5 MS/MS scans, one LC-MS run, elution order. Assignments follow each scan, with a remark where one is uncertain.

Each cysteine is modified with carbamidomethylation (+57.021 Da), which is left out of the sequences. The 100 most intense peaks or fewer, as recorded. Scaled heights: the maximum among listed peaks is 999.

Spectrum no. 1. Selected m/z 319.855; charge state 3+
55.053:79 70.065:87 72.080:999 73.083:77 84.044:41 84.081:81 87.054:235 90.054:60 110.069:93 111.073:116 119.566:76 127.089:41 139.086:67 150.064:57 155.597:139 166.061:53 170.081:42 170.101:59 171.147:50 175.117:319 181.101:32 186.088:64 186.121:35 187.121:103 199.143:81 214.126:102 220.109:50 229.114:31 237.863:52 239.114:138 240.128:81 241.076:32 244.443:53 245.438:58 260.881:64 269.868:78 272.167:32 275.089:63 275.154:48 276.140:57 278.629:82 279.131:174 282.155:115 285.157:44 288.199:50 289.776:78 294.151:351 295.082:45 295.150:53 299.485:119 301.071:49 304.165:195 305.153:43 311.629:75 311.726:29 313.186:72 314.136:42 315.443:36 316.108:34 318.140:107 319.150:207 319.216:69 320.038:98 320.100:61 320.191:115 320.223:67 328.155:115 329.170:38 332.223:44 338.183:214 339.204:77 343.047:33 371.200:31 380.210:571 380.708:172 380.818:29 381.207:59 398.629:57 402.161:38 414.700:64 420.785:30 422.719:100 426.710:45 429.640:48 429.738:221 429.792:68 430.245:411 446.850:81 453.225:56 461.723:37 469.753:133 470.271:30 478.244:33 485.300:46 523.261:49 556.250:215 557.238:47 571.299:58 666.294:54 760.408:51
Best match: unidentified

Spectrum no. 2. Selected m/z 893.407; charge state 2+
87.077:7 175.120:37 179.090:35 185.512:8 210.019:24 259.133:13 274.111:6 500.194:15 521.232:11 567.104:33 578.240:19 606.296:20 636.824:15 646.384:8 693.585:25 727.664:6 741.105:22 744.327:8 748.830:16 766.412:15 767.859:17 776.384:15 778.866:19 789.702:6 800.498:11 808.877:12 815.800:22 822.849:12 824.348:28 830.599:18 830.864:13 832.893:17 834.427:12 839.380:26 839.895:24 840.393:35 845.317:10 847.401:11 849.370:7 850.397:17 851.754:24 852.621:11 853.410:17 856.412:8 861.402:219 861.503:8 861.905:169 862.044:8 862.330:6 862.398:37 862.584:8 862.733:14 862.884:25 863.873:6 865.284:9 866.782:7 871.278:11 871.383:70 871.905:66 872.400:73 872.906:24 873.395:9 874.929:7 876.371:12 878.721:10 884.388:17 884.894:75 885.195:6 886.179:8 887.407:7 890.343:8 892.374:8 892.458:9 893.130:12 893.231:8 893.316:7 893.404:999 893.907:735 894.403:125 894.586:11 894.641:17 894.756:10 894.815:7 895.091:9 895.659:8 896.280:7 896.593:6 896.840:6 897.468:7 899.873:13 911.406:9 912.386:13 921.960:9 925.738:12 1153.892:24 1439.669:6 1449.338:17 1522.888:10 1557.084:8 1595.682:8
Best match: unassigned

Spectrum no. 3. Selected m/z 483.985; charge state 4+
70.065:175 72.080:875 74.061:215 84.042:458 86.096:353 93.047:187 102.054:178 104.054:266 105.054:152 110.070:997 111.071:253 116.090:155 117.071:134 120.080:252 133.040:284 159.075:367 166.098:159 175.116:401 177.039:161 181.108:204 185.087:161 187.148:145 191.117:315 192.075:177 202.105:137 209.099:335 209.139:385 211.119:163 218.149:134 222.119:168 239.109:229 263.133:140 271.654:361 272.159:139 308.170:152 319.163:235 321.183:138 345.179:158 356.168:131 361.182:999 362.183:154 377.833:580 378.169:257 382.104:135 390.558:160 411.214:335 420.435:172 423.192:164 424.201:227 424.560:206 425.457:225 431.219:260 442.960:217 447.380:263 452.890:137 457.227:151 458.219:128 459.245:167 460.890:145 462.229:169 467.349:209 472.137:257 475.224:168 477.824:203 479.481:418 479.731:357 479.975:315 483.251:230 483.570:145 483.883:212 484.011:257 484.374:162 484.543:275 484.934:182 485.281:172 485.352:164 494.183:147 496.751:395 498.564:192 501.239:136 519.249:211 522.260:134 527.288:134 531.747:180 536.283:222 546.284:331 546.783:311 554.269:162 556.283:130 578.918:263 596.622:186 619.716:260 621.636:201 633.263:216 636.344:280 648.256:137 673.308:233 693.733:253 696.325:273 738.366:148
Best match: FAHTIVDAHVYCGTGER, probability 65% / another sequence or form, probability 35%
Fragment assignments:
175.116	y1
361.182	y3
462.229	y4
519.249	y5
356.168	b3
496.751	b9^2
546.284	b10^2
501.239	y5-H2O
673.308	y12-H2O^2
191.117	a2
479.481	parent-H2O^4
479.731	parent-NH3^4
308.170	internal AHV
72.080	V immonium
86.096	L/I immonium
102.054	E immonium
110.070	H immonium
120.080	F immonium
362.183	y3 13C
546.783	b10^2 13C

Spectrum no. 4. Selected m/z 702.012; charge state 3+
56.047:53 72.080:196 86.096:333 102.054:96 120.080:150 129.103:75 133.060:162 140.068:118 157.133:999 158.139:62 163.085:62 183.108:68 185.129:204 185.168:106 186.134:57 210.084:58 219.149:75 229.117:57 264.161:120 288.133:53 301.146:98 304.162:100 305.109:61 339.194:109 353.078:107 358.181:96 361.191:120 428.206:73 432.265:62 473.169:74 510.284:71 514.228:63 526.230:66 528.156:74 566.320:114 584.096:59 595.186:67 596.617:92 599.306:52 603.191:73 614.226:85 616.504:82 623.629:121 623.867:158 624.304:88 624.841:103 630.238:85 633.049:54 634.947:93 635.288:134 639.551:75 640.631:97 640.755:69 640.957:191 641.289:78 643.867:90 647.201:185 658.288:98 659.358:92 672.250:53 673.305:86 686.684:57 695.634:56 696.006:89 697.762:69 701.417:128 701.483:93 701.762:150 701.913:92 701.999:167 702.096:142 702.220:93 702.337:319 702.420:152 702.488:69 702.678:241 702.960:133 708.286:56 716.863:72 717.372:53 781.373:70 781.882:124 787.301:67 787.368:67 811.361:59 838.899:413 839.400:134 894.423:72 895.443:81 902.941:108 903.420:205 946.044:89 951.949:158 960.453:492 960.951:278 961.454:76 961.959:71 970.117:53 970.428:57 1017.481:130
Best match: ALDQDEDADIRDGIESTLK, probability 70% / another sequence or form, probability 30%
Fragment assignments:
566.320	y10^2
659.358	y12^2
716.863	y13^2
781.373	y14^2
838.899	y15^2
902.941	y16^2
960.453	y17^2
640.631	y17^3
185.129	b2
428.206	b4
787.301	b7
129.103	y1-H2O
894.423	y16-NH3^2
951.949	y17-NH3^2
970.428	b18-H2O^2
157.133	a2
696.006	parent-H2O^3
701.999	parent^3
86.096	L/I immonium
102.054	E immonium
186.134	b2 13C
702.337	parent^3 13C
702.678	parent^3 13C2
839.400	y15^2 13C
960.951	y17^2 13C
961.454	y17^2 13C2
961.959	y17^2 13C3

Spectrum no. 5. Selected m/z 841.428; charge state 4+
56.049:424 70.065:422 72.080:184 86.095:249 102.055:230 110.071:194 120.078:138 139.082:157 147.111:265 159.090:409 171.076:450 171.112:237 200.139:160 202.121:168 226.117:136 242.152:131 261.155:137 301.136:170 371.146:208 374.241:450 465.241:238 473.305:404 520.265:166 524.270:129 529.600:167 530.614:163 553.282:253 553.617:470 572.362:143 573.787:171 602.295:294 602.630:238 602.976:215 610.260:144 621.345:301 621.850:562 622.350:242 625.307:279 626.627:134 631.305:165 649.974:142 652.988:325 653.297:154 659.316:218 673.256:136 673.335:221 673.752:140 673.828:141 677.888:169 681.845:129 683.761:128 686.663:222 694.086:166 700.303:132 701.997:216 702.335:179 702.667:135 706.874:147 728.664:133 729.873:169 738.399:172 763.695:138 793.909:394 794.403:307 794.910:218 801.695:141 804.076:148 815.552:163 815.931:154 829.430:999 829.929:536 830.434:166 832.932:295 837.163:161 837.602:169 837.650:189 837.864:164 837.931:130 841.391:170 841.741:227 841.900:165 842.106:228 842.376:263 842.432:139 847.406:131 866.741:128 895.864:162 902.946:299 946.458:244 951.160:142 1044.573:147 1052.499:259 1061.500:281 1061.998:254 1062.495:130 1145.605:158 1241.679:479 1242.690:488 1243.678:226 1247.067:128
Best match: IDVHYNPGHIQAIQAM[Oxidation]STEPTGDWLVVLNK, probability 90%
Fragment assignments:
147.111	y1
261.155	y2
374.241	y3
473.305	y4
1241.679	y11
621.345	y11^2
465.241	b4
573.787	b10^2
673.335	b12^2
729.873	b13^2
793.909	b14^2
529.600	b14^3
829.430	b15^2
553.282	b15^3
902.946	b16^2
602.295	b16^3
946.458	b17^2
631.305	b17^3
1061.500	b19^2
1052.499	b19-H2O^2
837.163	parent-NH3^4
70.065	P immonium
72.080	V immonium
86.095	L/I immonium
102.055	E immonium
110.071	H immonium
159.090	W immonium
553.617	b15^3 13C
602.630	b16^3 13C
829.929	b15^2 13C
830.434	b15^2 13C2
1061.998	b19^2 13C
1062.495	b19^2 13C2
1242.690	y11 13C

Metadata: Species of origin: Haloferax mediterranei ATCC 33500. Experimental condition: strain: R-4 (ATCC 33500); material: membrane fraction (detergent micelles); genotype: wild type; treatment: anaerobic with 50 mM nitrate (denitrifying); time: 6 days anaerobic incubation; medium: 20% salt water with 0.5% yeast extract; extract: Triton X-100 solubilised membrane proteins; method: reversed-phase peptide LC, positive ESI QTOF, Auto MS/MS. The protease here was trypsin. The fragmentation method was CID.